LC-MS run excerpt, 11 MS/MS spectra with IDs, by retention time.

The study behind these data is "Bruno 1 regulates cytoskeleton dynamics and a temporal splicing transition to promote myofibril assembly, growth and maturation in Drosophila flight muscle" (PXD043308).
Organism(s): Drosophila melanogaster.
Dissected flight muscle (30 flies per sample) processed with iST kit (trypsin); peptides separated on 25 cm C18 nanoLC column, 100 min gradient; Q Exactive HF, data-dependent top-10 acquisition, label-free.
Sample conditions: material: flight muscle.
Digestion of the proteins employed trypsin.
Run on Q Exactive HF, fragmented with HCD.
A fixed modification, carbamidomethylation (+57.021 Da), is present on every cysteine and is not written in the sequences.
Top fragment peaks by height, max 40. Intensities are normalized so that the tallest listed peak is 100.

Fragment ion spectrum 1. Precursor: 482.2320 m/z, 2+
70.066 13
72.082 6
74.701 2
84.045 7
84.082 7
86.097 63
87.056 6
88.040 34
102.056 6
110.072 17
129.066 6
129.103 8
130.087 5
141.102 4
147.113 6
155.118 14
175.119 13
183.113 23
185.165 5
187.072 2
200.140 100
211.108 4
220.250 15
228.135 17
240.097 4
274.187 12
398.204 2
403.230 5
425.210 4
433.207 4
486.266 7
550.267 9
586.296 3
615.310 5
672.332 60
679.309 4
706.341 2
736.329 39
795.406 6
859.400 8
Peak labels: 175.119 y1 +R, 274.187 y2 +V, 403.230 y3 +E, 550.267 y4 +M[+15.9949], 679.309 y5 +E, 736.329 y6 +G, 425.210 y7++ +L, 228.135 b2 +NL, 486.266 y4-CH4SO, 615.310 y5-CH4SO, 672.332 y6-CH4SO, 211.108 b2-NH3, 87.056 a1, 200.140 a2, 187.072 internal-GE, 72.082 imm V, 84.045 imm E-H2O, 86.097 imm L/I, 102.056 imm E
Likeliest peptide: NLGEM[+15.9949]EVR
How sure: confident, 99%
Alternative assignments: n/a
PTMs: oxidation on M5; Calculated monoisotopic mass: 962.4491 Da; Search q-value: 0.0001

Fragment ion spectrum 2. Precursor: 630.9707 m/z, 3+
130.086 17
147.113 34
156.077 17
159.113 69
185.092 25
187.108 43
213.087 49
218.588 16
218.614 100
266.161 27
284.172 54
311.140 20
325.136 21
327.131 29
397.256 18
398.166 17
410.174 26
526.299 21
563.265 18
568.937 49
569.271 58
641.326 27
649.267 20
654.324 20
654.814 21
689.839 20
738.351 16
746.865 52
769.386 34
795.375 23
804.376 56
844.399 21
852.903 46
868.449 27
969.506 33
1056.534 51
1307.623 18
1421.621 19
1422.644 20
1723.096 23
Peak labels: 147.113 y1 +K, 284.172 y2 +H, 397.256 y3 +L, 526.299 y4 +E, 641.326 y5 +D, 769.386 y6 +Q, 868.449 y7 +V, 969.506 y8 +T, 1056.534 y9 +S, 1307.623 y12 +GGH, 654.324 y12++, 689.839 y13++ +A, 746.865 y14++ +N, 852.903 y16++ +PD, 568.937 y16+++, 187.108 b2 +VS, 804.376 b16++, 130.086 y1-NH3, 266.161 y2-H2O, 738.351 y14-NH3++, 844.399 y16-NH3++, 795.375 b16-H2O++, 159.113 a2, 185.092 internal-SP, 213.087 internal-PD, 327.131 internal-PDN, 398.166 internal-PDNA, 569.271 y16+++ isotope
Likeliest peptide: VSPDNAGGHSTVQDELHK
How sure: confident, 99%
Alternative assignments: n/a
PTMs: none; Calculated monoisotopic mass: 1889.8868 Da; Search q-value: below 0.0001

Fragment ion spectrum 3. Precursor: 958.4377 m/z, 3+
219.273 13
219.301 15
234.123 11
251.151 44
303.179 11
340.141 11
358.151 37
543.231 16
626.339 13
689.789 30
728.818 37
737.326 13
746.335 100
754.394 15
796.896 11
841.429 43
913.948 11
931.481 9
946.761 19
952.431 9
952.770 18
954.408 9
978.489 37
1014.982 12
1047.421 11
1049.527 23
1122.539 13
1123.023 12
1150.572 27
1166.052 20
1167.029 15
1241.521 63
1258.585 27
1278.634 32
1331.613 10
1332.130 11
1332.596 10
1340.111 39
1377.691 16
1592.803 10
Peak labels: 303.179 y2 +QR, 626.339 y5 +SHV, 754.394 y6 +Q, 841.429 y7 +S, 978.489 y8 +H, 1049.527 y9 +A, 1150.572 y10 +T, 1278.634 y11 +Q, 1377.691 y12 +V, 1592.803 y14 +SQ, 796.896 y14++, 913.948 y16++ +YA, 1014.982 y18++ +SD, 1122.539 y20++ +SQ, 1166.052 y21++ +S, 1258.585 y23++ +GQ, 1340.111 y24++ +Y, 358.151 b3 +GHY, 543.231 b5 +GQ, 1047.421 b10, 1331.613 y24-NH3++, 340.141 b3-H2O, 952.431 precursor-H2O+++, 952.770 precursor-NH3+++
Likeliest peptide: GHYGQSSQSDYASQVQTAHSQSHVQR
How sure: confident, 99%
Alternative assignments: n/a
PTMs: none; Calculated monoisotopic mass: 2872.2873 Da; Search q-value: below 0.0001

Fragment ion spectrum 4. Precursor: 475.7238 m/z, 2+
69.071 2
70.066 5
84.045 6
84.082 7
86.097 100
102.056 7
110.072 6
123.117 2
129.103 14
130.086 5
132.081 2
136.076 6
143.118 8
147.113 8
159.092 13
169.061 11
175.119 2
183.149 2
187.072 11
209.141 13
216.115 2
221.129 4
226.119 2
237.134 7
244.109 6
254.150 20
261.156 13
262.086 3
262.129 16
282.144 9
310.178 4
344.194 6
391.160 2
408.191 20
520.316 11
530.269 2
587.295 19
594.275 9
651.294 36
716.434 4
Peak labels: 147.113 y1 +K, 261.156 y2 +N, 408.191 y3 +M[+15.9949], 594.275 y4 +W, 651.294 y5 +G, 187.072 b2 +EG, 129.103 y1-H2O, 130.086 y1-NH3, 344.194 y3-CH4SO, 530.269 y4-CH4SO, 587.295 y5-CH4SO, 169.061 b2-H2O, 282.144 b3-H2O, 102.056 a1, 216.115 internal-GW-CO, 244.109 internal-GW, 262.086 internal-M[+15.9949]N, 84.045 imm E-H2O, 84.082 imm K-NH3, 86.097 imm L/I, 159.092 imm W
Likeliest peptide: EGIGWM[+15.9949]NK
How sure: confident, 99%
Alternative assignments: n/a
PTMs: oxidation on M6; Calculated monoisotopic mass: 949.4328 Da; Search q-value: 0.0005

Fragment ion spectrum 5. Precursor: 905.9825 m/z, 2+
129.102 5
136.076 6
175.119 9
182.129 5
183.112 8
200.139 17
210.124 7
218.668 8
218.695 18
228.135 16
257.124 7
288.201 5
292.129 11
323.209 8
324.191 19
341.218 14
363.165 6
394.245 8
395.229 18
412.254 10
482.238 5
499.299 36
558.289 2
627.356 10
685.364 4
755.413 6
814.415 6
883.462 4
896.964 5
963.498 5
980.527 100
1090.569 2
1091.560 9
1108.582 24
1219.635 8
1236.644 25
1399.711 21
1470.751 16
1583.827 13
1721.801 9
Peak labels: 175.119 y1 +R, 499.299 y4 +PQV, 627.356 y5 +Q, 755.413 y6 +Q, 883.462 y7 +Q, 980.527 y8 +P, 1108.582 y9 +Q, 1236.644 y10 +Q, 1399.711 y11 +Y, 1470.751 y12 +A, 1583.827 y13 +L, 228.135 b2 +QV, 341.218 b3 +L, 412.254 b4 +A, 963.498 y8-NH3, 1091.560 y9-NH3, 1219.635 y10-NH3, 210.124 b2-H2O, 323.209 b3-H2O, 324.191 b3-NH3, 394.245 b4-H2O, 395.229 b4-NH3, 558.289 b5-NH3, 685.364 b6-H2O, 814.415 b7-NH3, 200.139 a2, 896.964 precursor-H2O++, 257.124 internal-QQ, 292.129 internal-YQ, 363.165 internal-AYQ, 482.238 internal-QQPQ, 136.076 imm Y
Likeliest peptide: QVLAYQQPQQQPQVR
How sure: confident, 99%
Alternative assignments: n/a
PTMs: none; Calculated monoisotopic mass: 1809.9486 Da; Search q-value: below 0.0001

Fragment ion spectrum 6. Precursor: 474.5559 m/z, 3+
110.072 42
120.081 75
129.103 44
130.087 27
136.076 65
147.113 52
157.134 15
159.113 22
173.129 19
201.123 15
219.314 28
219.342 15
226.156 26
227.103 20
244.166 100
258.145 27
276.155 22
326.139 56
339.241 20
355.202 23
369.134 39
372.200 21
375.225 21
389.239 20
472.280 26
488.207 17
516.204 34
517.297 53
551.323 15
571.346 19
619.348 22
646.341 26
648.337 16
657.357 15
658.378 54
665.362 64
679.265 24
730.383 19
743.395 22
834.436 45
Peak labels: 147.113 y1 +K, 276.155 y2 +E, 389.239 y3 +L, 517.297 y5 +GA, 646.341 y6 +E, 743.395 y7 +P, 372.200 y7++, 369.134 b3 +ACH, 516.204 b4 +F, 679.265 b5 +Y, 129.103 y1-H2O, 130.087 y1-NH3, 258.145 y2-H2O, 488.207 a4, 227.103 internal-PE, 110.072 imm H, 120.081 imm F, 136.076 imm Y
Likeliest peptide: ACHFYPEGALEK
How sure: confident, 99%
Alternative assignments: n/a
PTMs: only the fixed ones; Calculated monoisotopic mass: 1420.6445 Da; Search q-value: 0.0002
Likely co-fragmented peptide: KPLPDNVSVVEPK, charge 3, m/z 474.60; its peaks: 226.156 b2, 244.166 y2, 339.241 b3, 472.280 y4, 551.323 b5, 571.346 y5, 658.378 y6, 665.362 b6

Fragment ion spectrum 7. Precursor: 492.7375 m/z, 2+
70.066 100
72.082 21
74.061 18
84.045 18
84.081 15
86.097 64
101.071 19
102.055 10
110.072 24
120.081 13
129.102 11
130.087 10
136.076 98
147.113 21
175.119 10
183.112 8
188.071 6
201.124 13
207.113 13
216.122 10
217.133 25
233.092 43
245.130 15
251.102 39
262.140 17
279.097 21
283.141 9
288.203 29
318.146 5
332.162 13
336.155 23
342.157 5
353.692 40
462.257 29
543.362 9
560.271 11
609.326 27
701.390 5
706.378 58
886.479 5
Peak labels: 147.113 y1 +K, 262.140 y2 +D, 462.257 y4 +SI, 609.326 y5 +F, 706.378 y6 +P, 353.692 y6++, 279.097 b2 +YD, 129.102 y1-H2O, 130.087 y1-NH3, 251.102 a2, 183.112 internal-SI-H2O, 201.124 internal-SI, 217.133 internal-PF-CO, 245.130 internal-PF, 332.162 internal-PFS, 560.271 internal-PFSID, 70.066 imm P, 84.081 imm K-NH3, 86.097 imm L/I, 120.081 imm F, 136.076 imm Y
Likeliest peptide: YDPFSIDK
How sure: confident, 99%
Alternative assignments: n/a
PTMs: none; Calculated monoisotopic mass: 983.4600 Da; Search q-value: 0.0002

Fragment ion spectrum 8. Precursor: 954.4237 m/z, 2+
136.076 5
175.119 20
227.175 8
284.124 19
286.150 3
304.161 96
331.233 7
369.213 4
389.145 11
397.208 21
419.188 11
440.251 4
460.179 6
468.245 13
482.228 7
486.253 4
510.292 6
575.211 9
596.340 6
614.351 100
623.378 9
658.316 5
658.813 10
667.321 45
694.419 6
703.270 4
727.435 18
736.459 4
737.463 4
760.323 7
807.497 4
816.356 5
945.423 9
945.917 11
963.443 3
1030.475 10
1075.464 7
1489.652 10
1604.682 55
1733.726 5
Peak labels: 175.119 y1 +R, 304.161 y2 +E, 419.188 y3 +D, 963.443 y8, 482.228 y8++, 667.321 y11++ +QLE, 389.145 b3 +[-17.0265]-QNY, 460.179 b4 +A, 575.211 b5 +D, 703.270 b6 +Q, 816.356 b7 +L, 1489.652 b13, 1604.682 b14 +D, 1733.726 b15 +E, 286.150 y2-H2O, 760.323 y6-NH3, 1075.464 y9-NH3, 658.316 y11-H2O++, 658.813 y11-NH3++, 945.423 precursor-H2O++, 945.917 precursor-NH3++, 136.076 imm Y
Likeliest peptide: [-17.0265]-QNYADQLESVSRDDER
How sure: confident, 99%
Alternative assignments: n/a
PTMs: cyclisation to pyroglutamate on the N-terminus; Calculated monoisotopic mass: 1906.8293 Da; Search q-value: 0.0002

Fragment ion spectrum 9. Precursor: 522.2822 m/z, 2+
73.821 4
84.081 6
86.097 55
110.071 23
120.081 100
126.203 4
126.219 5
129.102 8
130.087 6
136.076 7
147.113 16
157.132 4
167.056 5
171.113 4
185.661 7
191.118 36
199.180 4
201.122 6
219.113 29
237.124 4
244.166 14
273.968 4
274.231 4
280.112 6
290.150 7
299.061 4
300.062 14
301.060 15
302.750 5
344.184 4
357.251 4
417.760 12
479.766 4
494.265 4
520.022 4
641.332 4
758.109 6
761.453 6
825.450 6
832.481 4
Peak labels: 147.113 y1 +K, 494.265 y4 +M[+15.9949]VT, 641.332 y5 +F, 825.450 y7 +AL, 219.113 b2 +FA, 290.150 b3 +A, 129.102 y1-H2O, 130.087 y1-NH3, 761.453 y7-CH4SO, 191.118 a2, 201.122 internal-VT, 84.081 imm K-NH3, 86.097 imm L/I, 120.081 imm F
Likeliest peptide: FAALFM[+15.9949]VTK
How sure: confident, 99%
Alternative assignments: n/a
PTMs: oxidation on M6; Calculated monoisotopic mass: 1042.5521 Da; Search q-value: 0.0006

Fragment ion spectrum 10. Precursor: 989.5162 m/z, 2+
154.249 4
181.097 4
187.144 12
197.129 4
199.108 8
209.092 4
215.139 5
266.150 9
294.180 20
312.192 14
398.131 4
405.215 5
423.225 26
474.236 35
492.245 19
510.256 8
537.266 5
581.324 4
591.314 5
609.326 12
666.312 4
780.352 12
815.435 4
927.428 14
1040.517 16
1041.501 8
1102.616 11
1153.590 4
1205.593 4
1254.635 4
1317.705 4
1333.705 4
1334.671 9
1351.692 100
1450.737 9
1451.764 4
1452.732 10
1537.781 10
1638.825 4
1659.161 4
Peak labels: 537.266 y4, 666.312 y5 +E, 780.352 y6 +N, 927.428 y7 +F, 1040.517 y8 +L, 1153.590 y9 +I, 1254.635 y10 +T, 1351.692 y11 +P, 1450.737 y12 +V, 1537.781 y13 +S, 1638.825 y14 +T, 1334.671 y11-NH3, 209.092 b2-H2O, 423.225 b4-H2O, 510.256 b5-H2O, 609.326 b6-H2O, 199.108 a2, 312.192 a3, 187.144 internal-LT-CO, 197.129 internal-VP, 215.139 internal-LT
Likeliest peptide: EPLTSVPTILFNEQFDK
How sure: confident, 98%
Alternative assignments: n/a
PTMs: none; Calculated monoisotopic mass: 1977.0095 Da; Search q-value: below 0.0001

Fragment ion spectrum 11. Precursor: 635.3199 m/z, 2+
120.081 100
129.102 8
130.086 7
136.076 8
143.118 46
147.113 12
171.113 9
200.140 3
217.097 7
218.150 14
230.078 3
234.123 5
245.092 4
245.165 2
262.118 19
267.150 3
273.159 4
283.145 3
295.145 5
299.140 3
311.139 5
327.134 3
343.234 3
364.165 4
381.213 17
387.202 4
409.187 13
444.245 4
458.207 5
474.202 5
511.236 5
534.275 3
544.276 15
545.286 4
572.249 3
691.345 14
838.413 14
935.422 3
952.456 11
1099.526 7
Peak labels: 147.113 y1 +K, 218.150 y2 +A, 381.213 y3 +Y, 544.276 y4 +Y, 691.345 y5 +F, 838.413 y6 +F, 952.456 y7 +N, 1099.526 y8 +F, 171.113 b2 +GL, 129.102 y1-H2O, 130.086 y1-NH3, 200.140 y2-H2O, 935.422 y7-NH3, 143.118 a2, 234.123 internal-FN-CO, 262.118 internal-FN, 267.150 internal-FF-CO, 283.145 internal-FY-CO, 295.145 internal-FF, 299.140 internal-YY-CO, 311.139 internal-FY, 327.134 internal-YY, 409.187 internal-FNF, 458.207 internal-FFY, 474.202 internal-FYY, 572.249 internal-NFFY, 120.081 imm F, 136.076 imm Y
Likeliest peptide: GLFNFFYYAK
How sure: confident, 99%
Alternative assignments: n/a
PTMs: none; Calculated monoisotopic mass: 1268.6230 Da; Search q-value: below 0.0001